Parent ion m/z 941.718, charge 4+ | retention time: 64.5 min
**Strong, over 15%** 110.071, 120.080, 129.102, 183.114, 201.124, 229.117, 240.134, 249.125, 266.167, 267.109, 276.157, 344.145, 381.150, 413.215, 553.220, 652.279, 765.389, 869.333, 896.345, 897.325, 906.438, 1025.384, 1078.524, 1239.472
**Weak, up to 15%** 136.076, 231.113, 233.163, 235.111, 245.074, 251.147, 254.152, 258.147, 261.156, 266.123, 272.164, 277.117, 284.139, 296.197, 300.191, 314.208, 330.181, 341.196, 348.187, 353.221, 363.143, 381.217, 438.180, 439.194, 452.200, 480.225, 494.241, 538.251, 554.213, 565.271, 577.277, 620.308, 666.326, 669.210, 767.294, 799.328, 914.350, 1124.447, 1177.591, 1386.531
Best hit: DLDEDGDHQVDFKEFLSLLASVLVTAHENIHKE [0.90]
Elemental formula: C166H255N43O57; Monoisotopic mass: 3762.8377 Da; Explained intensity: 52%; Taxon: Oryctolagus cuniculus
Peak assignments:
- 110.071: imm H
- 120.080: imm F
- 201.124: a2
- 229.117: b2
- 245.074: DE internal
- 258.147: y2-H2O
- 266.123: HQ internal
- 267.109: HE internal
- 276.157: y2
- 277.117: EF internal
- 296.197: LSL-H2O internal
- 300.191: SVL internal
- 314.208: LSL internal
- 344.145: b3
- 381.150: DHQ internal
- 413.215: y3
- 439.194: TAHE internal
- 554.213: b10-NH3++
- 897.325: b8
- 906.438: y7
- 1025.384: b9
- 1078.524: y9
- 1124.447: b10
- 1177.591: y10
- 1239.472: b11
- 1386.531: b12

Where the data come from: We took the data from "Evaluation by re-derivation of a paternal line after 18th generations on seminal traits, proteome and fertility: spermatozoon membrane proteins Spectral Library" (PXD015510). Sample source (organism): Oryctolagus cuniculus cuniculus. Recorded for this sample: strain: paternal line R; material: spermatozoa. The protein sample was treated with trypsin for digestion. The spectra were recorded on TripleTOF 5600.